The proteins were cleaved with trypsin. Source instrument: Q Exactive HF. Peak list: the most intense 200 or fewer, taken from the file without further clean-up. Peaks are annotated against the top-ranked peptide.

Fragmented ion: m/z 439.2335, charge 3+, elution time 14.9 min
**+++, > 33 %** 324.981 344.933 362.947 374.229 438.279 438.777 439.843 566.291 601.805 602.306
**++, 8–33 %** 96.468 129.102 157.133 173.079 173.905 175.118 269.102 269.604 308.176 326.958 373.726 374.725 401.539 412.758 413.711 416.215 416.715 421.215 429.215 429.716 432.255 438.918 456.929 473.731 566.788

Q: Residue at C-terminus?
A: Arginine, R.

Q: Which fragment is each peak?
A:
157.133  a2
175.118  y1
308.176  y4 2+
401.539  y10 3+
416.215  y6 2+
473.731  y7 2+
566.291  y9 2+
566.788  y9 2+ M+1
601.805  y10 2+
602.306  y10 2+ M+1

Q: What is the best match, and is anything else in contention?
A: IAGKDTDFHRR (confidence 0.99)